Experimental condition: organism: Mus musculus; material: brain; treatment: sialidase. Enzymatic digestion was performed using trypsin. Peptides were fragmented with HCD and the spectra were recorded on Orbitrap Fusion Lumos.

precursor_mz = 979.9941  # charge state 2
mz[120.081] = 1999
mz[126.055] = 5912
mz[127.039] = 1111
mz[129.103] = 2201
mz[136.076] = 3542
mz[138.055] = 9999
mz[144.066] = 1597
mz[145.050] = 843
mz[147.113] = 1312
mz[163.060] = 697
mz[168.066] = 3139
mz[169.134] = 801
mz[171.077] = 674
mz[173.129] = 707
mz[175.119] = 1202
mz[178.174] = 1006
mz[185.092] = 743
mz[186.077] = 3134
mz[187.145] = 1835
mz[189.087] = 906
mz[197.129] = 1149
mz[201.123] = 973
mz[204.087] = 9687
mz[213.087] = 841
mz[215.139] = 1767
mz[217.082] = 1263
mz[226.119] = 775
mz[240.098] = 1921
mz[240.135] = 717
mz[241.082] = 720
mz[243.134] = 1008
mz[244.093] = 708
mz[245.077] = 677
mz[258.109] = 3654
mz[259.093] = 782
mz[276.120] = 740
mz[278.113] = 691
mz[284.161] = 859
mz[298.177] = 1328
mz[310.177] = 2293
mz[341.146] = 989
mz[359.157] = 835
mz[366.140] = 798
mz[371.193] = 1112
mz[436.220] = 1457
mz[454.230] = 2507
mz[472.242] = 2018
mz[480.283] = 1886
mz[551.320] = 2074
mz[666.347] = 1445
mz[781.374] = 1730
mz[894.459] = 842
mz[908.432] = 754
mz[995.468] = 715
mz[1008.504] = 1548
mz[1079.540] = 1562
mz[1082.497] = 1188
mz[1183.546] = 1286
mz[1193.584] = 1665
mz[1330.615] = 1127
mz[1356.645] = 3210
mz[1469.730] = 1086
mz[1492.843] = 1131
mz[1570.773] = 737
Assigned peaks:
mz,ion
147.113,y(1)+ +K
310.177,y(2)+ +Y
480.283,y(4)+ +GI
551.320,y(5)+ +A
666.347,y(6)+ +D
781.374,y(7)+ +D
894.459,y(8)+ +I
1008.504,y(9)+ +N
1079.540,y(10)+ +A
1193.584,y(11)+ +N
1356.645,y(12)+ +Y
1469.730,y(13)+ +I
1570.773,y(14)+ +T
276.120,b(3)+ +SST
129.103,y(1)-H2O+
258.109,b(3)-H2O+
371.193,b(4)-H2O+
472.242,b(5)-H2O+
244.093,int. DAG
136.076,imm. Y
Likeliest peptide: SSTLTIYNANIDDAGIYK [very high]
Modified residues: none
Monoisotopic mass: 1957.9633 Da
Precursor error: +5.3 ppm
Share of listed intensity explained: 32%
Backbone bonds with an ion: 14 of 17
Residues the ladder does not order: S1-T3, G15-I16